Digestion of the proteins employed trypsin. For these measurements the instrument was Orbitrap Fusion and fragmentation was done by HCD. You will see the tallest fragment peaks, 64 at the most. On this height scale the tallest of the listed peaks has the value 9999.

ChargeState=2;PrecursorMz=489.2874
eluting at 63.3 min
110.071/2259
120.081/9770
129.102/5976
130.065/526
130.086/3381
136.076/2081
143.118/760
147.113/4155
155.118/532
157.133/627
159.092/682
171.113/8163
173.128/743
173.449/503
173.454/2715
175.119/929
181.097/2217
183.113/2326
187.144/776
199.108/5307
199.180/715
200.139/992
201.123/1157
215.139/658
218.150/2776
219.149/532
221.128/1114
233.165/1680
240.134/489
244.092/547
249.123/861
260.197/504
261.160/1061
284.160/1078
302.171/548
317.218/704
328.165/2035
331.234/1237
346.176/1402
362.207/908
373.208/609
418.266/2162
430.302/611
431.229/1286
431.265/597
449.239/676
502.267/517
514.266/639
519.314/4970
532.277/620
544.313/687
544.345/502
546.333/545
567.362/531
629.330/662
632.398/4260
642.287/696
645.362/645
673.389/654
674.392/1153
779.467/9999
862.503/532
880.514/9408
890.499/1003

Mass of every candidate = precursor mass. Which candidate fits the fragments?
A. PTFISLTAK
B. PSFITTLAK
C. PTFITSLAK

Option: C; peptide: PTFITSLAK.

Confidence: very strong
Ion assignments: Imm-F 120.08, y1-H2O 129.10, y1-NH3 130.09, y1 147.11, a2 171.11, b2-H2O 181.10, int(IT-CO) 187.14, b2 199.11, y2-H2O 200.14, y2-NH3 201.12, int(IT) 215.14, y2 218.15, int(TF-CO) 221.13, int(FI-CO) 233.17, int(TF) 249.12, int(FI) 261.16, int(ITS-H2O) 284.16, int(ITS) 302.17, b3-H2O 328.17, y3 331.23, b3 346.18, int(TFI) 362.21, int(TSLA) 373.21, y4 418.27, int(FITS) 449.24, y5 519.31, b6-H2O 629.33, y6 632.40, y7 779.47, y8-H2O 862.50, y8 880.51